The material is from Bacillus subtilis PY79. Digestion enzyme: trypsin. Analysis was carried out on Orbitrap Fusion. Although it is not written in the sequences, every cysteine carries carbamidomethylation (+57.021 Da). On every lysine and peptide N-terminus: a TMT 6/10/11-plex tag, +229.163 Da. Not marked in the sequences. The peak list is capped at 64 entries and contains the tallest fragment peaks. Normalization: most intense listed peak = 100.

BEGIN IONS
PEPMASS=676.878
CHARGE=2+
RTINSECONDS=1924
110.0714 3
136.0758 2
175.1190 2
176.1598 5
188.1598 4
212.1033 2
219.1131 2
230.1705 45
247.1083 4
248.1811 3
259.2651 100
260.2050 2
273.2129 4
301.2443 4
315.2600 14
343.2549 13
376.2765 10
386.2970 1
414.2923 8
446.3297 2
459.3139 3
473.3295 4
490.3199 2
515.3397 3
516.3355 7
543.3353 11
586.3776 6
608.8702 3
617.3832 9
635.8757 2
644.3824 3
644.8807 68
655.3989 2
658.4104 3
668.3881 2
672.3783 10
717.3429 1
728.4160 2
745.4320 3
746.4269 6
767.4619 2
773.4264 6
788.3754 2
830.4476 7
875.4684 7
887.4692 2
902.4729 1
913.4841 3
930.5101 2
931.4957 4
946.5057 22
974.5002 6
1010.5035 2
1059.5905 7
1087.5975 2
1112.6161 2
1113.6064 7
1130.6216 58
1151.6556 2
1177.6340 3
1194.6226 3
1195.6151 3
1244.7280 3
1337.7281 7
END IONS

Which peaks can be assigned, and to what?
y1 +K = 376.2765 | y7 = 1010.5035 | b1 +I = 343.2549 | b2 +A = 414.2923 | b3 +E = 543.3353 | b4 +E = 672.3783 | b5 +T = 773.4264 | b6 +G = 830.4476 | y2-64 = 459.3139 | y3-64 = 516.3355 | y4-64 = 617.3832 | y5-64 = 746.4269 | y6-64 = 875.4684 | y7-64 = 946.5057 | b7-64 = 913.4841 | a1 = 315.2600 | a2 = 386.2970 | a3 = 515.3397 | a4 = 644.3824 | a5 = 745.4320 | precursor-64^2 = 644.8807 | intact tag = 230.1705

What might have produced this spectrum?
IAEETGM(ox)K
Conf.: 99%
Alternatives: nothing close

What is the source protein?
Ribonuclease J2 (rnjB, O31760), residues 402 to 409.

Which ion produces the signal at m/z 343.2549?
m/z 343.2549 = b1; the first residue (I), charge 1+.